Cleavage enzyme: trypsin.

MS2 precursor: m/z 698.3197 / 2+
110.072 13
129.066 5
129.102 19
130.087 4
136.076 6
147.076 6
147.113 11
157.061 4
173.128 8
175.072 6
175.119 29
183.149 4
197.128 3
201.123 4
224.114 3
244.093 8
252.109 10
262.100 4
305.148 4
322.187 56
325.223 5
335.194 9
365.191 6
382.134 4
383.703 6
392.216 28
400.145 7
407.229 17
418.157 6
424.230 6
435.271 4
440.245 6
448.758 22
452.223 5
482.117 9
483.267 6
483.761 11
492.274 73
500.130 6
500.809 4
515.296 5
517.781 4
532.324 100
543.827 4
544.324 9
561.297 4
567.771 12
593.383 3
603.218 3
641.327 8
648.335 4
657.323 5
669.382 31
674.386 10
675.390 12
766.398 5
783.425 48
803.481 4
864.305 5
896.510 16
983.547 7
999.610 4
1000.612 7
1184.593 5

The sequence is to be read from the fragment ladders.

Neutral precursor mass: 1394.625 Da, from m/z 698.3197 at charge 2+.

From a start of water plus a proton (19.018), the y ions read from the C-terminal end:
y1 175.119: +156.101 = R
y2 322.187: +147.068 = F
y3 435.271: +113.084 = L/I
y4 532.324: +97.053 = P
y5 669.382: +137.058 = H
y6 783.425: +114.043 = N
y7 896.510: +113.085 = L/I
y8 983.547: +87.037 = S
Gap between the last y ion and the whole peptide (MH+): 412.09 = a gap, left open

b series, N-terminal end first, starting from the mass of a proton (1.007):
b2 175.072: +174.065 = perhaps S + S
b3 262.100: +87.028 = S
b(n) 500.130: +238.030 = a gap, left open

Joining the ladders at b 262.100 and y 983.547: 150.99 = C(+47.98)

From these steps alone: {174.065}SC[+47.9847]SLNHPLFR. L stands for leucine or isoleucine, which have the same mass.

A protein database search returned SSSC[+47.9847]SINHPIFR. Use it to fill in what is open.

SS accounts for the 174.065 gap (calc. 174.064).
Total: 1394.625 Da calculated, 1394.625 Da from the precursor.

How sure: 90%
What each peak is: 110.072 is imm H, 147.076 is a2, 157.061 is b2-H2O, 173.128 is internal SI-CO, 175.072 is b2, 175.119 is y1, 201.123 is internal SI, 224.114 is internal NH-CO, 244.093 is b3-H2O, 252.109 is internal NH, 262.100 is b3, 322.187 is y2, 365.191 is internal INH, 383.703 is y6-NH3++, 392.216 is y6++, 435.271 is y3, 440.245 is y7-NH3++, 448.758 is y7++, 452.223 is internal SINH, 482.117 is b5-H2O, 483.267 is y8-H2O++, 483.761 is y8-NH3++, 492.274 is y8++, 500.130 is b5, 515.296 is y4-NH3, 532.324 is y4, 567.771 is y9++, 669.382 is y5, 766.398 is y6-NH3, 783.425 is y6, 896.510 is y7, 983.547 is y8